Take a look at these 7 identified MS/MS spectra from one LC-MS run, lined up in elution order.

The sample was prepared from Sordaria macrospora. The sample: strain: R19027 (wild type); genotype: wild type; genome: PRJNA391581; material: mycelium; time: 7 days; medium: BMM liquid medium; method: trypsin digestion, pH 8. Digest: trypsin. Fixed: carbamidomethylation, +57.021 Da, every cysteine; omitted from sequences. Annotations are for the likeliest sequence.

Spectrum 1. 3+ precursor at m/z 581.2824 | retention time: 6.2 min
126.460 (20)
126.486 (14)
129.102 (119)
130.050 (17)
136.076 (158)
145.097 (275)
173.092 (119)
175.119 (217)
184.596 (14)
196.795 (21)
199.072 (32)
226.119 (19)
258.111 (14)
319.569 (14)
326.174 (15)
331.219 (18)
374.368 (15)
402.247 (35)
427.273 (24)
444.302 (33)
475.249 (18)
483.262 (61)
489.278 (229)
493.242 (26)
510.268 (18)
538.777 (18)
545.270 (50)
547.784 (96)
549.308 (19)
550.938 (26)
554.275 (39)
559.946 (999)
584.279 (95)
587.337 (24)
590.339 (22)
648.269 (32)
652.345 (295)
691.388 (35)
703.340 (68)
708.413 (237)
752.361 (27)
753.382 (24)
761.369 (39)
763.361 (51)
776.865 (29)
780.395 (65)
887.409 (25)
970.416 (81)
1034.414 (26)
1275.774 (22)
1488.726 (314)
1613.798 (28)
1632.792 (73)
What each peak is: 136.076 = Imm-Y, 145.097 = a(2), 173.092 = b(2), 175.119 = y(1), 331.219 = y(2), 427.273 = y(3)-NH3, 444.302 = y(3), 483.262 = y(7)++, 538.777 = y(8)-H2O++, 547.784 = y(8)++, 559.946 = parent-CH4SO+++, 584.279 = b(6)-CH4SO, 590.339 = y(4)-NH3, 648.269 = b(6), 691.388 = y(5)-NH3, 703.340 = y(11)-NH3++, 708.413 = y(5), 776.865 = y(12)-NH3++, 970.416 = b(9)-CH4SO, 1034.414 = b(9)
Candidate sequences:
- TAM[+15.9949]GRDEQETYIRR 99%
Calculated mass: 1740.8213 Da; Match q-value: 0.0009; Protein match: Isocitrate lyase (SMACR_04370, A0A8S8ZJP5); Stretches of unproven order: T1-A2, M3-D6, Q8-E9, T10-Y11

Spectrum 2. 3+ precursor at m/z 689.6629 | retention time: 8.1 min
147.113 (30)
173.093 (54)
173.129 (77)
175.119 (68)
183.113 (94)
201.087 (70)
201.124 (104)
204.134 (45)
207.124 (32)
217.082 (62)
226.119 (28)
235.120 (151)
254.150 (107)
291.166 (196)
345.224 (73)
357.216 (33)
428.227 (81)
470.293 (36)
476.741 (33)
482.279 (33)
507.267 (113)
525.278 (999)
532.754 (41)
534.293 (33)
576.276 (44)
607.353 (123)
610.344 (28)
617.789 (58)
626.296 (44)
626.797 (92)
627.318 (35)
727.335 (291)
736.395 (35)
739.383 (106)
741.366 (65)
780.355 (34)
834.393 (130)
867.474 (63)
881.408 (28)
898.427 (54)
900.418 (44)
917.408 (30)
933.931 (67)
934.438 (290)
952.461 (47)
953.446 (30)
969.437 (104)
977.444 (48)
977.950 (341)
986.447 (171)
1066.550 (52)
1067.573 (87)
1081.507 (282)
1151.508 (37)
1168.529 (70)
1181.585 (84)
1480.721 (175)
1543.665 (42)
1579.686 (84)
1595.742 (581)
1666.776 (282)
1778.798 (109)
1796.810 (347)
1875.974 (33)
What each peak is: 147.113 = y(1), 173.093 = internal TA, 204.134 = y(2), 207.124 = internal PH-CO, 217.082 = internal ES, 226.119 = b(2)-H2O, 235.120 = internal PH, 291.166 = y(3), 357.216 = b(3), 428.227 = y(4), 470.293 = b(4), 476.741 = b(8)++, 507.267 = y(5)-H2O, 525.278 = y(5), 532.754 = b(9)-NH3++, 576.276 = b(10)-NH3++, 607.353 = b(5), 626.296 = b(11)-H2O++, 626.797 = b(11)-NH3++, 727.335 = y(7), 736.395 = b(6), 780.355 = y(8)-H2O, 881.408 = y(9)-H2O, 952.461 = b(8), 969.437 = y(10)-NH3, 986.447 = y(10), 1081.507 = b(9), 1151.508 = b(10)-NH3, 1168.529 = b(10), 1579.686 = y(15)-H2O
Candidate sequences:
- KDILHESEESTASDPHSGK 99%
Calculated mass: 2065.9552 Da; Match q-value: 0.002; Protein match: SH3 domain-containing protein (SMACR_07376, A0A8S8ZRZ9); Stretches of unproven order: K1-I3, S7-E8, T11-A12, S13-D14
Probable second peptide in the scan: ISAEADNNADAQKEQHGIR, 3+, precursor 689.66. Ions: 175.119 = y(1), 201.124 = b(2), 345.224 = y(3), 482.279 = y(4), 610.344 = y(5), 739.383 = y(6), 867.474 = y(7), 1480.721 = y(13), 1595.742 = y(14), 1666.776 = y(15)

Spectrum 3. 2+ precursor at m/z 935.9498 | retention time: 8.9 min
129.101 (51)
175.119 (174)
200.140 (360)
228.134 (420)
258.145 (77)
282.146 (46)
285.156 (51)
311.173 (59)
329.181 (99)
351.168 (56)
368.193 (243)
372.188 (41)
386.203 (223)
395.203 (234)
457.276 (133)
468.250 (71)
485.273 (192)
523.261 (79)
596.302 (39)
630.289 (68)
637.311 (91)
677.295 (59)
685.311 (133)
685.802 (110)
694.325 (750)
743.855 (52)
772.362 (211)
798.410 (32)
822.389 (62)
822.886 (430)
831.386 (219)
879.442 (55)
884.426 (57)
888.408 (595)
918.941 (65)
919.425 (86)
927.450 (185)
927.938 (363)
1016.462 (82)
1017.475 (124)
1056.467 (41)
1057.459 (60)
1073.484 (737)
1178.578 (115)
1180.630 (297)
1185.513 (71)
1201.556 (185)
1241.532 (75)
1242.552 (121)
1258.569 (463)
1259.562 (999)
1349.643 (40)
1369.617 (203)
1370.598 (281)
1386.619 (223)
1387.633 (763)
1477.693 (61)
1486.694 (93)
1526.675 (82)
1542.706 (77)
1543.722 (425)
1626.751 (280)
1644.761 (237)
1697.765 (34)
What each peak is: 175.119 = y(1), 200.140 = a(2), 228.134 = b(2), 258.145 = internal TGV, 285.156 = internal GVQ, 311.173 = b(3)-H2O, 329.181 = b(3), 368.193 = b(4)-H2O, 386.203 = b(4), 395.203 = y(3), 457.276 = a(5), 468.250 = b(5)-NH3, 485.273 = b(5), 523.261 = y(4), 596.302 = b(6)-NH3, 637.311 = y(5), 677.295 = y(6)-NH3, 685.311 = y(13)-NH3++, 694.325 = y(6), 798.410 = b(8), 822.389 = y(16)++, 831.386 = y(7), 888.408 = y(8), 1016.462 = y(9), 1056.467 = y(10)-NH3, 1073.484 = y(10), 1201.556 = y(11), 1241.532 = y(12)-NH3, 1258.569 = y(12), 1386.619 = y(13), 1542.706 = y(15), 1626.751 = y(16)-NH3
Candidate sequences:
- NLTGVQGQGQGHGNQGYR 99%
Calculated mass: 1869.8830 Da; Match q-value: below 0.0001; Protein match: Sacsin/Nov domain-containing protein (SMACR_02656, A0A8S9A0A3); Stretches of unproven order: N1-L2, G16-Y17

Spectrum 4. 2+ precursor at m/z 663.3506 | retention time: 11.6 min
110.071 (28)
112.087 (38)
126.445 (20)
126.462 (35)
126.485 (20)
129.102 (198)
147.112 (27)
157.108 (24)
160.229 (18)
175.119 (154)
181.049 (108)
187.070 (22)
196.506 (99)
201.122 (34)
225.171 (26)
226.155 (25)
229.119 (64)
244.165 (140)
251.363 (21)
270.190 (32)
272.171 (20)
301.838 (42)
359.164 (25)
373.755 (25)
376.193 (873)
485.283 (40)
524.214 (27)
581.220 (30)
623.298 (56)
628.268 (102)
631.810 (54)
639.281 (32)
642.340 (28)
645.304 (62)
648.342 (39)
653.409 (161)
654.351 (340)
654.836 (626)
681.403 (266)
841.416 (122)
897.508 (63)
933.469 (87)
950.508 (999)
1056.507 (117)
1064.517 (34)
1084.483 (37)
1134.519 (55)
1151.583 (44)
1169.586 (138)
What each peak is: 112.087 = Imm-R-NH3, 157.108 = y(1)-H2O, 175.119 = y(1), 201.122 = internal LS, 270.190 = b(2), 359.164 = y(4)-NH3, 376.193 = y(4), 485.283 = b(5), 628.268 = y(7)-NH3, 653.409 = a(7), 654.351 = parent-H2O++, 654.836 = parent-NH3++, 681.403 = b(7), 841.416 = y(9), 933.469 = b(10)-NH3, 950.508 = b(10), 1056.507 = y(12), 1151.583 = b(13), 1169.586 = y(13)
Candidate sequences:
- RLSGAPVPGDGGSR 90%
Calculated mass: 1324.6848 Da; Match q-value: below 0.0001; Protein match: ER-bound oxygenase mpaB/mpaB'/Rubber oxygenase catalytic domain-containing protein (SMACR_04136, A0A8S8ZSH3); Stretches of unproven order: S3-A5, P6-V7, P8-D10, G11-S13

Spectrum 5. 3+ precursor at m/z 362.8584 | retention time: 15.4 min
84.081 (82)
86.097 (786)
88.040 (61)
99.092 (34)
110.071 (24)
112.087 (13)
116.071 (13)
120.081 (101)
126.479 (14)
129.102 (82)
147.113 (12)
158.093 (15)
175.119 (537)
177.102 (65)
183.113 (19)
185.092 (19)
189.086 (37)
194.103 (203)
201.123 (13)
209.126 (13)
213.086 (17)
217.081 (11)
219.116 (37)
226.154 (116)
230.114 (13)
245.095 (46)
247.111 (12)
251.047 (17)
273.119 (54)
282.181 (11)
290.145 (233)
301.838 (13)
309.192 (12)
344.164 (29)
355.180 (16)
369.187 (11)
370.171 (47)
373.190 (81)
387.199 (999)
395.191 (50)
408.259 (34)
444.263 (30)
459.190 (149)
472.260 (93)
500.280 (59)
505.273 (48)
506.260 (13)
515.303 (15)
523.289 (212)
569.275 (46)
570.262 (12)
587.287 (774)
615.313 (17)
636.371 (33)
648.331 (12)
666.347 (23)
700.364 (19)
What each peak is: 84.081 = Imm-K-NH3, 86.097 = Imm-L/I, 88.040 = Imm-D, 112.087 = Imm-R-NH3, 158.093 = y(1)-NH3, 175.119 = y(1), 185.092 = internal PD-CO, 194.103 = y(3)++, 209.126 = b(2)-NH3, 213.086 = internal PD, 219.116 = internal M[+15.9949]V-CO, 226.154 = b(2), 245.095 = internal PM[+15.9949], 247.111 = internal M[+15.9949]V, 273.119 = y(2)-NH3, 290.145 = y(2), 309.192 = b(3)-CH4SO, 344.164 = internal PM[+15.9949]V, 355.180 = b(3)-H2O, 369.187 = y(3)-H2O, 370.171 = y(3)-NH3, 373.190 = b(3), 387.199 = y(3), 408.259 = b(4)-CH4SO, 444.263 = a(4), 459.190 = internal PM[+15.9949]VD, 472.260 = b(4), 500.280 = y(4), 523.289 = b(5)-CH4SO, 569.275 = b(5)-H2O, 570.262 = b(5)-NH3, 587.287 = b(5), 615.313 = y(5), 636.371 = b(6)-CH4SO, 700.364 = b(6)
Candidate sequences:
- KPM[+15.9949]VDLPDR 99%
Calculated mass: 1085.5539 Da; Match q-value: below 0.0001; Protein match: Ataxin-10 homolog (SMACR_06133, A0A8S8ZJJ3); Stretches of unproven order: K1-P2

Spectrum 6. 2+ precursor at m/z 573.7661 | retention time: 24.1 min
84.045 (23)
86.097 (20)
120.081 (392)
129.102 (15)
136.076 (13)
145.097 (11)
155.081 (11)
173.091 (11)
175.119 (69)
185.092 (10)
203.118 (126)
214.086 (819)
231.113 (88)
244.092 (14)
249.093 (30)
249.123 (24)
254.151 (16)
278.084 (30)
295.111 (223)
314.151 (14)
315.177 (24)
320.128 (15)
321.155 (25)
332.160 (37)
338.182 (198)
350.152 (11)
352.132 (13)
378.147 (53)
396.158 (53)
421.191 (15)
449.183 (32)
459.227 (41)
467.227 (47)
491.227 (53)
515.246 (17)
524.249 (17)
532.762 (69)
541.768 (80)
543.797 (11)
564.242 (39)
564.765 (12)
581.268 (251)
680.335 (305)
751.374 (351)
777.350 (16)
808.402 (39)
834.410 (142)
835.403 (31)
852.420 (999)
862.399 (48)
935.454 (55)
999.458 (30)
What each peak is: 84.045 = Imm-E-H2O, 120.081 = Imm-F, 136.076 = Imm-Y, 145.097 = internal TA-CO, 155.081 = internal TA-H2O, 173.091 = internal TA, 175.119 = y(1), 231.113 = b(2)-CH4SO, 244.092 = internal NE, 295.111 = b(2), 320.128 = internal M[+15.9949]TA, 321.155 = y(2)-NH3, 332.160 = y(5)-NH3++, 338.182 = y(2), 378.147 = b(3)-H2O, 396.158 = b(3), 449.183 = b(4)-H2O, 467.227 = y(3), 491.227 = y(8)-H2O++, 541.768 = parent-CH4SO++, 564.242 = y(4)-NH3, 564.765 = parent-H2O++, 581.268 = y(4), 680.335 = y(5), 751.374 = y(6), 834.410 = y(7)-H2O, 852.420 = y(7), 935.454 = y(8)-CH4SO, 999.458 = y(8)
Candidate sequences:
- FM[+15.9949]TAVNEYR 99%
Calculated mass: 1145.5175 Da; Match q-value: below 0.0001; Protein match: 5'-nucleotidase (SMACR_07294, A0A8S8ZNS7); Stretches of unproven order: none

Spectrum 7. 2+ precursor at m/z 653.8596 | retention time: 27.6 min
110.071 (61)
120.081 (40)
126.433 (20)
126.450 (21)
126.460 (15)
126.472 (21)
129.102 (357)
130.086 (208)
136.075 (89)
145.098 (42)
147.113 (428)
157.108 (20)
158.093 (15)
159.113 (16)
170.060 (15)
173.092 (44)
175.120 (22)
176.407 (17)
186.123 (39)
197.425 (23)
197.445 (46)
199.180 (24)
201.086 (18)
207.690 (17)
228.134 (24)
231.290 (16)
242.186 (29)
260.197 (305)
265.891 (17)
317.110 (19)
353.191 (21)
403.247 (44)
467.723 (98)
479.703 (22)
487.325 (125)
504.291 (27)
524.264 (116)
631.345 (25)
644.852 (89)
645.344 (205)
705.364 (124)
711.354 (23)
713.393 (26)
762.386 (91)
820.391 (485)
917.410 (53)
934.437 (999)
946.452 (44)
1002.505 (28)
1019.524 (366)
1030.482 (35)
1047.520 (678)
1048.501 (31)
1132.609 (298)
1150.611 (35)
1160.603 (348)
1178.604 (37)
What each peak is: 120.081 = Imm-F, 129.102 = y(1)-H2O, 130.086 = y(1)-NH3, 147.113 = y(1), 228.134 = internal NL, 242.186 = y(2)-H2O, 260.197 = y(2), 317.110 = internal SDN, 353.191 = b(7)++, 403.247 = b(3), 467.723 = b(9)++, 487.325 = y(4), 504.291 = b(4), 524.264 = b(10)++, 644.852 = parent-H2O++, 645.344 = parent-NH3++, 705.364 = b(7), 820.391 = b(8), 917.410 = b(9)-NH3, 934.437 = b(9), 1019.524 = a(10), 1047.520 = b(10), 1132.609 = y(11)-H2O, 1150.611 = y(11), 1160.603 = b(11)
Candidate sequences:
- RFVTGGSDNLLK 99%
Calculated mass: 1305.7041 Da; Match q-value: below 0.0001; Protein match: Protein transport protein SEC13 (SMACR_00646, A0A8S8ZSZ9); Stretches of unproven order: F2-V3, G5-S7